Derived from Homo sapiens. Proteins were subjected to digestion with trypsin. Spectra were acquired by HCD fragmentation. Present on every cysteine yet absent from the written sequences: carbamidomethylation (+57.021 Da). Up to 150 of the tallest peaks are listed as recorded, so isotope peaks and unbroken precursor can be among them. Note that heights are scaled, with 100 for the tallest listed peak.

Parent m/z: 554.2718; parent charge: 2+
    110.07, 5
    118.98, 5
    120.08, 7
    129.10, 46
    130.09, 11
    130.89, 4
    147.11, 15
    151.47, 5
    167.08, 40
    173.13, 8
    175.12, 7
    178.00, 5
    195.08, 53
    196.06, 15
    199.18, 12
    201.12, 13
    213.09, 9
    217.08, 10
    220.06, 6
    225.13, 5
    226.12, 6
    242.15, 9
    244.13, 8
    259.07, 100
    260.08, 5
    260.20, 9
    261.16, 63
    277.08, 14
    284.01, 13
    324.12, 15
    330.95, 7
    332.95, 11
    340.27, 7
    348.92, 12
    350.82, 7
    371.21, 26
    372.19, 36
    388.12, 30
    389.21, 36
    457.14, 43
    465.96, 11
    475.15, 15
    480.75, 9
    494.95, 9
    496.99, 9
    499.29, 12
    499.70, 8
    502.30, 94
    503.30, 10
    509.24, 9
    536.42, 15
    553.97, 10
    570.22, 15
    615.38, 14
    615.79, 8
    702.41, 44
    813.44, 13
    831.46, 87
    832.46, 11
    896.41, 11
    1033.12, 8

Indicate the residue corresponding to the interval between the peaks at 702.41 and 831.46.
A difference of 129.05 is observed; it matches glutamate (E), residue mass 129.04.

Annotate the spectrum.
y1-H2O: 129.10
y1-NH3: 130.09
y1: 147.11
internal SI-CO: 173.13
internal SI: 201.12
b2-CH4SO: 213.09
internal ES: 217.08
internal LQ: 242.15
y2-NH3: 244.13
b2-H2O: 259.07
b2-H2O isotope: 260.08
y2: 261.16
b2: 277.08
y3-H2O: 371.21
y3-NH3: 372.19
b3-H2O: 388.12
y3: 389.21
b4-H2O: 475.15
y4: 502.30
y4 isotope: 503.30
y5: 615.38
y6: 702.41
y7-H2O: 813.44
y7: 831.46
y7 isotope: 832.46

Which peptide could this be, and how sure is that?
* EM(+15.99)ESILQNK | secure

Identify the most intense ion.
At m/z 259.07: b2-H2O, corresponding to the first 2 residues (EM), charge 1+ after loss of water.